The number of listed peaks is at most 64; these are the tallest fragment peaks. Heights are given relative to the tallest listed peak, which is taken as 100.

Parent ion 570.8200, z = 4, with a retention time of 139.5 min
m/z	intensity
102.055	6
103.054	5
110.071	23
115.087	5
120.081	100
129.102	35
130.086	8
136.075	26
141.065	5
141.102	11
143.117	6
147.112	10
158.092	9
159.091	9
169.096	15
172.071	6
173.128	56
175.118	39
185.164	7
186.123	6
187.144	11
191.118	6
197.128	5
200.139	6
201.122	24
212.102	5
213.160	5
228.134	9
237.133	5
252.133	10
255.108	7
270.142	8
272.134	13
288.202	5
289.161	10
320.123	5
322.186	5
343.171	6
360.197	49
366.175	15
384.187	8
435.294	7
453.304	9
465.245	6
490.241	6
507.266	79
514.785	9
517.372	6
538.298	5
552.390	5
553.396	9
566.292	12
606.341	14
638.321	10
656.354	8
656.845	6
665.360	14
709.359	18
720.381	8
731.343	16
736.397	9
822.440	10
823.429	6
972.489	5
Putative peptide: SIVEHVASKLNIPATNVFANR
Assignment confidence: almost certain, 99%
Elemental formula: C101H166N30O30
Calculated mass: 2279.2386 Da
Matched intensity: 67%
Cleavages seen: 10 of 20
Precursor neutral mass: 2279.251 Da
Annotated peaks:
102.055	6	imm(E)
103.054	5	n/a
110.071	23	imm(H)
115.087	5	n/a
120.081	100	imm(F)
129.102	35	n/a
130.086	8	n/a
136.075	26	n/a
141.065	5	n/a
141.102	11	internal PA-CO
143.117	6	n/a
147.112	10	n/a
158.092	9	y1-NH3
159.091	9	n/a
169.096	15	internal PA
172.071	6	n/a
173.128	56	a2
175.118	39	y1
185.164	7	internal IV-CO
186.123	6	n/a
187.144	11	n/a
191.118	6	n/a
197.128	5	n/a
200.139	6	internal LN-CO
201.122	24	b2
212.102	5	n/a
213.160	5	internal IV
228.134	9	internal LN
237.133	5	internal HV
252.133	10	internal PAT-H2O
255.108	7	n/a
270.142	8	internal PAT
272.134	13	y2-NH3
288.202	5	n/a
289.161	10	y2
320.123	5	n/a
322.186	5	n/a
343.171	6	y3-NH3
360.197	49	y3
366.175	15	internal VEH
384.187	8	internal PATN
435.294	7	n/a
453.304	9	n/a
465.245	6	internal VEHV
490.241	6	y4-NH3
507.266	79	y4
514.785	9	n/a
517.372	6	n/a
538.298	5	a5
552.390	5	n/a
553.396	9	n/a
566.292	12	b5
606.341	14	n/a
638.321	10	n/a
656.354	8	y12-H2O++
656.845	6	n/a
665.360	14	b6
709.359	18	n/a
720.381	8	y6
731.343	16	n/a
736.397	9	b7
822.440	10	n/a
823.429	6	b8
972.489	5	y9-NH3

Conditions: Source species: Homo sapiens. Sample conditions: strain: HUVEC (primary human umbilical vein endothelial cells); material: endothelial cells; treatment: interleukin 1-beta; extract: cytoplasmic fraction; method: Q Exactive, data-dependent acquisition, label-free. The sample was digested using trypsin. Fragment ions were generated by HCD.